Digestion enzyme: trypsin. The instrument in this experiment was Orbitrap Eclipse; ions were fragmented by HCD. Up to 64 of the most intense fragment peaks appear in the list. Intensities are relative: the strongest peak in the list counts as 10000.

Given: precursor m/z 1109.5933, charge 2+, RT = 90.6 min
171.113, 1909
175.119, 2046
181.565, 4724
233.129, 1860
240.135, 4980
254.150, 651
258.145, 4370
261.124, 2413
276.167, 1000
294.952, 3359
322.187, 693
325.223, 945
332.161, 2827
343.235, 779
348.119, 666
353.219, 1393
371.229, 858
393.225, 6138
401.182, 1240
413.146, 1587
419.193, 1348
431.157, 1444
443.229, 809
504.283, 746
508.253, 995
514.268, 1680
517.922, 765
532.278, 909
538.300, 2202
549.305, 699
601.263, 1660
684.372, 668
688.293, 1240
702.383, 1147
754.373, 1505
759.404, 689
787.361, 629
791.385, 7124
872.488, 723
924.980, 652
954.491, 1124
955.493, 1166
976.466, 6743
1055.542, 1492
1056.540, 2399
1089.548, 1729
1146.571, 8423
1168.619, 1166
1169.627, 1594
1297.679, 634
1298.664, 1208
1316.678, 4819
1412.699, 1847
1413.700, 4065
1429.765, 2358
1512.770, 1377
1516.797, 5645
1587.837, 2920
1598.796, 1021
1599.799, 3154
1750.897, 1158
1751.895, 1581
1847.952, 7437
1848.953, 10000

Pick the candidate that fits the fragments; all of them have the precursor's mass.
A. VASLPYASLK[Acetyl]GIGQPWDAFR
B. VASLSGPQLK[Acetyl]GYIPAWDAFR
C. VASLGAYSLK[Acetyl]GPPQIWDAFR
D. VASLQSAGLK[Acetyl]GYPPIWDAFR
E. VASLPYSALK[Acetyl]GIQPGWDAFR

Answer: A

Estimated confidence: confident, 99%
Assigned peaks: y16 iso1 1848.953, y10 1146.571, y16 1847.952, y6 791.385, y8 976.466, y3 393.225, y13 1516.797, b3-H2O 240.135, y11 1316.678, b3 258.145, y14 1587.837, internal-PYA 332.161, internal-PY 261.124, y12 1429.765, y1 175.119, b2 171.113, internal-PY-CO 233.129, y9 1089.548, y15 iso1 1751.895, b4-H2O 353.219, internal-PYAS 419.193, y11-H2O 1298.664, y15 1750.897, b7 702.383, y4 508.253, internal-PYASL 532.278, b4 371.229, a4 343.235, y2 322.187, b7-H2O 684.372